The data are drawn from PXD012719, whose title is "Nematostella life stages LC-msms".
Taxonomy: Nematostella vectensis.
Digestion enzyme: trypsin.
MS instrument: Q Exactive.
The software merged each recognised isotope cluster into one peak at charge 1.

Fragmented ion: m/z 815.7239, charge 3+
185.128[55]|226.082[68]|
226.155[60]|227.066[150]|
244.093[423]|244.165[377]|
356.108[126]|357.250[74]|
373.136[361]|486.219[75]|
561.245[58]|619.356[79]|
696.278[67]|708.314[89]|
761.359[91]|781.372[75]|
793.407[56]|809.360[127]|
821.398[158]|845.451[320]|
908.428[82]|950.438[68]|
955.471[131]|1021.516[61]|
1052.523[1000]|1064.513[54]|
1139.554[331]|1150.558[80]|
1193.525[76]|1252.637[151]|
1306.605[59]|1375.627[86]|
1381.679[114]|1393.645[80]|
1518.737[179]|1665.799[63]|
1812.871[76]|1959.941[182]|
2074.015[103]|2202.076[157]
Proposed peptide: DQELFFFHELSPGSC(+57.02)FFLPK (high)
Modifications: carbamidomethylation on C15; Elemental formula: C117H161N25O31S; Calculated monoisotopic mass: 2444.1511 Da; Error: -0.5 ppm; Matched intensity: 77%; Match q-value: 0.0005; Protein match: threonine--tRNA ligase (NEMVEDRAFT_v1g219591, A7SYN6); Protein positions: 165-184; Organism: Nematostella vectensis; Order not shown by the fragments: D1-Q2, G13-F17, P19-K20
Annotated peaks: y2 244.165, y3 357.250, y8 955.471, y9 1052.523, y10 1139.554, y11 1252.637, y12 1381.679, y13 1518.737, y14 1665.799, y15 1812.871, y16 1959.941, y18 2202.076, b2 244.093, b3 373.136, b4 486.219, b9 1193.525, b10 1306.605, b11 1393.645, y2-H2O 226.155, b2-H2O 226.082, b2-NH3 227.066, b3-NH3 356.108, b11-H2O 1375.627, b14-NH3(2+) 809.360, int FFHE 561.245, int PGSC(+57.02)FF 696.278